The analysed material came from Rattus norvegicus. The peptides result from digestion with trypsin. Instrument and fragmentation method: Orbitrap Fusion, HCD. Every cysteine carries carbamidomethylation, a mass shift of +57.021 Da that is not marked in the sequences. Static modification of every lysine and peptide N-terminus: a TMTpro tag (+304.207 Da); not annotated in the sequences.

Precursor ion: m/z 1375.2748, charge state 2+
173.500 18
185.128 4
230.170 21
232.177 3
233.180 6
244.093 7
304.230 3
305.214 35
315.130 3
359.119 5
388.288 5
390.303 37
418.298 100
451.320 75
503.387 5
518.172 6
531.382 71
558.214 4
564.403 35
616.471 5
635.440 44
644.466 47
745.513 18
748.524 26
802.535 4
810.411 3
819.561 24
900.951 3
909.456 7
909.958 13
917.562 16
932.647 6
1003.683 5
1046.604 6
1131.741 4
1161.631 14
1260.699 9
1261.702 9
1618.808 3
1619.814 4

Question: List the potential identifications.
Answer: IIITGDEDVDQDQALALAIK - secure

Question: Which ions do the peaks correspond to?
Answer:
int. AL 185.128
int. DQ 244.093
whole tag 305.214
int. DQA 315.130
int. DQD 359.119
a1 390.303
b1 418.298
y1 451.320
a2 503.387
b2 531.382
y2 564.403
a3 616.471
y3 635.440
b3 644.466
b4 745.513
y4 748.524
b5 802.535
y5 819.561
b6 917.562
y6 932.647
y7 1003.683
b7 1046.604
y8 1131.741
b8 1161.631
b9 1260.699
b9 isotope 1261.702
b12 1618.808
b12 isotope 1619.814

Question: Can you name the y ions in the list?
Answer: y1, y2, y3, y4, y5, y6, y7 and y8.

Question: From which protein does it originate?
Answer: Band 4.1-like protein 1 (Epb41l1, Q9WTP0), residues 826 to 845.